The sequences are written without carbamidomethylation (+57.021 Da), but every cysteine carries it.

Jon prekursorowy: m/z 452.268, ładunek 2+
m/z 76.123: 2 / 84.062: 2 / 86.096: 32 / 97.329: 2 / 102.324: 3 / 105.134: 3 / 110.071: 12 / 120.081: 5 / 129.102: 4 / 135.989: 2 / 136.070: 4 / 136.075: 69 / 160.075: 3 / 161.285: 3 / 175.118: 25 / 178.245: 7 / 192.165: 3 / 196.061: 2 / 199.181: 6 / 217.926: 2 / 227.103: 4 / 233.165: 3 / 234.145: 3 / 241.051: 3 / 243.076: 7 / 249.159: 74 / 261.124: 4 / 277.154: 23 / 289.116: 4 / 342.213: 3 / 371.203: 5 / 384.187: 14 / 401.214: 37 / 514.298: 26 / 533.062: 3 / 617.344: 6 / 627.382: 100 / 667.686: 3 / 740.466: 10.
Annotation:
86.096,imm. L/I
136.075,imm. Y
175.118,y1
227.103,internal PE
249.159,a2
277.154,b2
384.187,y3-NH3
401.214,y3
514.298,y4
627.382,y5
740.466,y6
Rank 1: YIIIPER
ID confidence: 99%
Calculated mass: 902.5226 Da | Matched intensity: 79% | Cleavages seen: 5 of 6 | Taxon: Prevotella intermedia | Measured neutral mass: 902.521 Da | Order not shown by the fragments: P5-E6

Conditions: The sample material stems from Prevotella intermedia ATCC 25611 = DSM 20706. Conditions of this sample: strain: ATCC 25611. Enzyme used for proteolysis: trypsin. The instrument in this experiment was Orbitrap Fusion Lumos.